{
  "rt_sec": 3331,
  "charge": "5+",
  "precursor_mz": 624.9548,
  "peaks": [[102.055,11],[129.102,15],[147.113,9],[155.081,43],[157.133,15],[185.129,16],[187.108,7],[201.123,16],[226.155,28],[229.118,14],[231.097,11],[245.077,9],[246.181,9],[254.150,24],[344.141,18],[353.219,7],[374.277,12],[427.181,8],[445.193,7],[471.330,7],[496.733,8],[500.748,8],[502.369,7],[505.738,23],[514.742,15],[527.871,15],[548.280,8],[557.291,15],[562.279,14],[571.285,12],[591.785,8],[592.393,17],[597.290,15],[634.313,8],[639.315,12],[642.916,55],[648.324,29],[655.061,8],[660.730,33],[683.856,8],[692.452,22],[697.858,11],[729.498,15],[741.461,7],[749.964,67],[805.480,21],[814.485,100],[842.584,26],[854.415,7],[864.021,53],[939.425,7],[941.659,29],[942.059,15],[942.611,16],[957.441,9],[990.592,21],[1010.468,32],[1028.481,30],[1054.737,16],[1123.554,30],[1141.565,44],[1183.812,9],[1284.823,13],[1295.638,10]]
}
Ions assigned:
814.49	y14^2
749.96	y13^2
642.92	y11^2
864.02	y15^2
1141.57	b11
155.08	PG internal
660.73	y18^3
1010.47	b10-H2O
1028.48	b10
1123.55	b11-H2O
648.32	b13^2
941.66	y8
842.58	y7
254.15	PGV internal
505.74	b10-H2O^2
692.45	y12^2
990.59	y18^2
592.39	y10^2
185.13	b2
201.12	SL internal
1054.74	y9
729.50	y6
514.74	b10^2
157.13	a2
129.10	y1-H2O
527.87	y9^2
942.06	y17^2
597.29	PGVVED internal
562.28	b11-H2O^2
229.12	VE internal
1284.82	y11
639.32	b13-H2O^2
374.28	y3
571.29	b11^2
697.86	b14^2
231.10	TE internal
102.06	imm(E)
1295.64	b13
246.18	y2
245.08	ED internal
147.11	y1
502.37	y4
353.22	PGVV internal
471.33	y8^2
445.19	EDVT internal
854.42	b8
Best match: IAGAQHEFSSLPGVVEDVTEIVLNLKKVK
ID confidence: confident
Competing matches: none in contention
Modified residues: none | Precursor error: +4.7 ppm | Bond coverage: 20 of 28 | Protein: DNA-directed RNA polymerase subunit alpha (rpoA, B2UL53) | Observed mass: 3119.738 Da | Order taken from the database: I1-A2, G3-F8, N24-L25

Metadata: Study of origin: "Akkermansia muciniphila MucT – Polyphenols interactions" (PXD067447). Sample from Akkermansia muciniphila ATCC BAA-835. Sample conditions: strain: MucT (ATCC BAA-835); material: cells; medium: basal medium; treatment: vehicle control; time: 21 h. Proteins were subjected to digestion with trypsin. MS/MS on Orbitrap Exploris 480, fragmentation by HCD.